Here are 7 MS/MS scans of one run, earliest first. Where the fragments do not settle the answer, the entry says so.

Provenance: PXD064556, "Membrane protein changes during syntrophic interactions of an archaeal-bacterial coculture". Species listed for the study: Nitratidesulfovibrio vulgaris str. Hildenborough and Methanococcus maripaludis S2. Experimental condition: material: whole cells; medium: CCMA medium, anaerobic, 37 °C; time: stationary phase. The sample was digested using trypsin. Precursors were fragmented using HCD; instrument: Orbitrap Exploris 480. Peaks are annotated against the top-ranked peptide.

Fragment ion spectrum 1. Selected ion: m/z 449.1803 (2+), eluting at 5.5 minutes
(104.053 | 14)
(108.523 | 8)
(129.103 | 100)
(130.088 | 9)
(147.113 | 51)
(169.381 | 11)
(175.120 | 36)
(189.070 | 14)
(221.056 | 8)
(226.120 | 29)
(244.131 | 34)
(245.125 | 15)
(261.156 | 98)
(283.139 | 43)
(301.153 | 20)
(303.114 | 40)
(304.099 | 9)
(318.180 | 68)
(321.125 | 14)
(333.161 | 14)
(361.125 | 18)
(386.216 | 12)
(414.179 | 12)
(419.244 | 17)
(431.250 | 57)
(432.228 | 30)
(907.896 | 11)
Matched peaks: none made
Rank 1: unidentified
Measured neutral mass: 896.346 Da

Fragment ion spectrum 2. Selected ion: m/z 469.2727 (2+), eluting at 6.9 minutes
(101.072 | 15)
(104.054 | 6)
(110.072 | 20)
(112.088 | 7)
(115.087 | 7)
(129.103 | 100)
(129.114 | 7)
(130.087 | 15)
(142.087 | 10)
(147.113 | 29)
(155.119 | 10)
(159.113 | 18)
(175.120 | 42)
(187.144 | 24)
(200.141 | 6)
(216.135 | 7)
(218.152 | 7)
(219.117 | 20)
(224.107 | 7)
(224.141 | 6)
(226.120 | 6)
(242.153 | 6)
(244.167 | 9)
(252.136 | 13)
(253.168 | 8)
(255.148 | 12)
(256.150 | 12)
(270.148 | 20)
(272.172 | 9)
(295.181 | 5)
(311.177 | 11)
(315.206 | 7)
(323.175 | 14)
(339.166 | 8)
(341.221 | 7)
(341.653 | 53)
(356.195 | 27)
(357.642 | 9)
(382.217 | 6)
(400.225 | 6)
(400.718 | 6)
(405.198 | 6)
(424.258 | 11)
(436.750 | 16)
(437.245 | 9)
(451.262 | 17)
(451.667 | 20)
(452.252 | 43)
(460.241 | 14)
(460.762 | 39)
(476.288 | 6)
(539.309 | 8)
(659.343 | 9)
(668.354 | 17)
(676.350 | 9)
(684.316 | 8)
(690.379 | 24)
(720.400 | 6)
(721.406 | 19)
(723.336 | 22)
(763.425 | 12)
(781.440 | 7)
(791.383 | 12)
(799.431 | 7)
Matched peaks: none made
Rank 1: unassigned
Measured neutral mass: 936.531 Da

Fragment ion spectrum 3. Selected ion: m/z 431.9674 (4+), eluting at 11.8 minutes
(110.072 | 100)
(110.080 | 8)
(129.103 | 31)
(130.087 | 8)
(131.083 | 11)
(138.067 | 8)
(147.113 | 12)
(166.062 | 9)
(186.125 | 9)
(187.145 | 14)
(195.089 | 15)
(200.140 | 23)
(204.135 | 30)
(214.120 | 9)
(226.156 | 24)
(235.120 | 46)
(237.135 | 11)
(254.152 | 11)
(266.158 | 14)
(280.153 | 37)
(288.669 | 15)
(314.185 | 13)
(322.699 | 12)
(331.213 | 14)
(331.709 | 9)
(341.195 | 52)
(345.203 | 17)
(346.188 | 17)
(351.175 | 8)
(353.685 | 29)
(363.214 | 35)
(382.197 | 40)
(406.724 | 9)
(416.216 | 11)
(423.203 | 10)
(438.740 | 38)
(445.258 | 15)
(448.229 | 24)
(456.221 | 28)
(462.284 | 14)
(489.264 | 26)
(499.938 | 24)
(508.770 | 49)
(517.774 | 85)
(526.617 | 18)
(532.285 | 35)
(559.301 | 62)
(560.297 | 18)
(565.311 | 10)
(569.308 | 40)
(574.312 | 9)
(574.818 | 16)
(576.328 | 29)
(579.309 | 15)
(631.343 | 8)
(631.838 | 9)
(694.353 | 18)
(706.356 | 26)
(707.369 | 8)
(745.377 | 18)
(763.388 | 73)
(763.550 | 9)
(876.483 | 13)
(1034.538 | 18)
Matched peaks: none made
Rank 1: not identified
Measured neutral mass: 1723.840 Da
A peptide near this m/z would explain some peaks: KPHVNIGTIGHIDHGK, charge 4, m/z 431.49; its peaks: 147.113: y1; 204.135: y2; 226.156: b2; 341.195: y3; 363.214: b3; 456.221: y4; 462.284: b4; 569.308: y5; 576.328: b5; 763.388: y7; 1034.538: y10

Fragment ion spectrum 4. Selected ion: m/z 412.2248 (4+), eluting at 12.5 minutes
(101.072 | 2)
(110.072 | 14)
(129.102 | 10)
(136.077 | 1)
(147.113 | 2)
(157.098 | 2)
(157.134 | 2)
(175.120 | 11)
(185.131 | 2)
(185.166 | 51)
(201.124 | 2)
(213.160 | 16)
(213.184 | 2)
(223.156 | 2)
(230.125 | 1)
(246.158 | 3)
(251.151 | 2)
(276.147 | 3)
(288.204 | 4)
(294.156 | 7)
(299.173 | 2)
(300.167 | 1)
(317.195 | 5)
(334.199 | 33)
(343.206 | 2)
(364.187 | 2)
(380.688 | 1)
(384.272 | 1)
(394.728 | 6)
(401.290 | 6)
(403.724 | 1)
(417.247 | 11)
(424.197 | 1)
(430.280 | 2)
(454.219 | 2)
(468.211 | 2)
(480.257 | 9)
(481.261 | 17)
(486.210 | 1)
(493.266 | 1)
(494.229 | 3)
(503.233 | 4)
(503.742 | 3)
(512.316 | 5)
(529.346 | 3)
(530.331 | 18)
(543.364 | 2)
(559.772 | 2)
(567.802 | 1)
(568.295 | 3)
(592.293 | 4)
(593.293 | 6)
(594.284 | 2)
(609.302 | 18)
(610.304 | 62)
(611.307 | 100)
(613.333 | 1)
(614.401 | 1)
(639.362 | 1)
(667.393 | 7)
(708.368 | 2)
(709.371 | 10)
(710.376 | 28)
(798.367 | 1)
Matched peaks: 175.120: y1; 288.204: y2; 430.280: y4; 543.364: y5; 614.401: y6; 798.367: b7; 110.072: immonium H
Rank 1: FRHNDGAHPALAALR (0.85)
Chemical formula: C72H112N26O19; Precursor error: +6.3 ppm; Explained intensity: 7%; Taxon: Nitratidesulfovibrio vulgaris; Measured neutral mass: 1644.870 Da
Likely interfering peptide: LVEYAAR, charge 2, m/z 411.23; its peaks: 213.160: b2; 246.158: y2; 317.195: y3; 480.257: y4; 609.302: y5; 708.368: y6

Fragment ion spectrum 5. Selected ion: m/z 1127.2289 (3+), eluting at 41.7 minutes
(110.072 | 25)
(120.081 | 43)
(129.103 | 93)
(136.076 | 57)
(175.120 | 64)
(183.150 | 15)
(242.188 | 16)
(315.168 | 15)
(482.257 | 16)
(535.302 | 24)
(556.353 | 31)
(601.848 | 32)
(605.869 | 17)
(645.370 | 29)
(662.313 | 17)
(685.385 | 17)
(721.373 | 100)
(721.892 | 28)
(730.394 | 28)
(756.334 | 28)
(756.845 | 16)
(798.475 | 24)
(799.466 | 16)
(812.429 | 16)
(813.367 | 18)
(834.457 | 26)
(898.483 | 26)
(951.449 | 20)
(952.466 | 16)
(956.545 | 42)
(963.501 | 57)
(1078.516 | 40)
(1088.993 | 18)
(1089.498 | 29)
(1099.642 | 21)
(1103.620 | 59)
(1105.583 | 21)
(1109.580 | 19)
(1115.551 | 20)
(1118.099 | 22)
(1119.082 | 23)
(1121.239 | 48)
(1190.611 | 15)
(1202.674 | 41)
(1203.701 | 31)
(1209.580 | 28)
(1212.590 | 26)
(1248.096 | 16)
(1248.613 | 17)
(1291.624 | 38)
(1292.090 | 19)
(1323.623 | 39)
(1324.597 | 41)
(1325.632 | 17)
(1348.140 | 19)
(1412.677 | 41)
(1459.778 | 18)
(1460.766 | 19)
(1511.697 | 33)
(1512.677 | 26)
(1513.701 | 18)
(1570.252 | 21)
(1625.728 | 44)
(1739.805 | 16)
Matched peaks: none made
Rank 1: unidentified
Measured neutral mass: 3378.665 Da

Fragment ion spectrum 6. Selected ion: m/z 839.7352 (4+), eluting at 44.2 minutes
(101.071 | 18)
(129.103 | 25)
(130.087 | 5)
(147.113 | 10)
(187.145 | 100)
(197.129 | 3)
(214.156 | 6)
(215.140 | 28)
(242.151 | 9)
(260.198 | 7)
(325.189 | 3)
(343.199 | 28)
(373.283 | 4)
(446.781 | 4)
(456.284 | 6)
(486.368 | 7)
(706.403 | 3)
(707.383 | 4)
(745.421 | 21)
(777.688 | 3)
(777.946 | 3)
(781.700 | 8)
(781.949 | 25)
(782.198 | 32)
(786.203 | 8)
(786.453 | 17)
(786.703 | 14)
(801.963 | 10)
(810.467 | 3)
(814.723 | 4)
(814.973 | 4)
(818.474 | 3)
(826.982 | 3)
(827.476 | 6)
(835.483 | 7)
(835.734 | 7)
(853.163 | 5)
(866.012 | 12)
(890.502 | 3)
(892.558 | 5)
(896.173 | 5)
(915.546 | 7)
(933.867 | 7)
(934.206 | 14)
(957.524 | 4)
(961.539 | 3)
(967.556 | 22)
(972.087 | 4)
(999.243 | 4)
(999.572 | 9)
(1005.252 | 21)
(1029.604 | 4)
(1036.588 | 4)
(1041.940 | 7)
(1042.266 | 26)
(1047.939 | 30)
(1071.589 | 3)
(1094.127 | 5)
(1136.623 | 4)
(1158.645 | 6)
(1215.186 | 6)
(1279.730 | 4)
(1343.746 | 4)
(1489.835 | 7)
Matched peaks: none made
Rank 1: none found
Measured neutral mass: 3354.912 Da

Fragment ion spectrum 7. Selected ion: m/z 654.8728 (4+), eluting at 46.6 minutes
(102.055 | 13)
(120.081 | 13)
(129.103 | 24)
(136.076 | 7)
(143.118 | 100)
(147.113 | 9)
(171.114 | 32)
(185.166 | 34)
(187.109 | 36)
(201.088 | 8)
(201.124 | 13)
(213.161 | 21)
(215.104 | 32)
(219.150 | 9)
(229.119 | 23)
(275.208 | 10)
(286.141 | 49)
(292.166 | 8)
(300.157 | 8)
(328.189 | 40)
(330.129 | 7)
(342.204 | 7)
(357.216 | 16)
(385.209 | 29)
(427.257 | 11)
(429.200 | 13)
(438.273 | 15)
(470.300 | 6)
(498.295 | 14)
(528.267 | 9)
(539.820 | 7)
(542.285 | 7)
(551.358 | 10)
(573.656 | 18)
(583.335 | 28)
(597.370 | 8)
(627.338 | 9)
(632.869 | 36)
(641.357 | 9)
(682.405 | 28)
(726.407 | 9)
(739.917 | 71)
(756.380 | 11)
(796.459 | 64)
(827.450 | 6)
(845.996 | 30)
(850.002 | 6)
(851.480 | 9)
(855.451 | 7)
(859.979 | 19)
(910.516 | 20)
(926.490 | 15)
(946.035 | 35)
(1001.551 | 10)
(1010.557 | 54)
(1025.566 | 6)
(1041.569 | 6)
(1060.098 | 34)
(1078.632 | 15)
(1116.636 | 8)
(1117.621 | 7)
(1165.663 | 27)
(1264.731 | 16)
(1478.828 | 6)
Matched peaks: 147.113: y1; 275.208: y2; 438.273: y3; 551.358: y4; 1078.632: y9; 539.820: y9^2; 1165.663: y10; 583.335: y10^2; 1264.731: y11; 632.869: y11^2; 682.405: y12^2; 1478.828: y13; 739.917: y13^2; 796.459: y14^2; 845.996: y15^2; 910.516: y16^2; 946.035: y17^2; 1010.557: y18^2; 1060.098: y19^2; 1116.636: y20^2; 171.114: b2; 286.141: b3; 385.209: b4; 498.295: b5; 597.370: b6; 726.407: b7; 926.490: b9; 1025.566: b10; 129.103: y1-H2O; 1001.551: y18-H2O^2; 143.118: a2; 357.216: a4; 470.300: a5; 185.166: int(VI-CO); 187.109: int(VS); 201.088: int(EA); 201.124: int(ID-CO); 213.161: int(VI); 215.104: int(DV); 229.119: int(ID); 292.166: int(YK); 300.157: int(VEA); 328.189: int(IDV); 330.129: int(EAE); 342.204: int(IVE); 427.257: int(DVIV); 429.200: int(VEAE); 102.055: immonium E; 136.076: immonium Y
Rank 1: GIDVIVEAEVLDVVSGENKVIYKK (0.95)
Chemical formula: C118H198N28O38; Precursor error: +7.6 ppm; Explained intensity: 89%; Taxon: Methanococcus maripaludis; Measured neutral mass: 2615.462 Da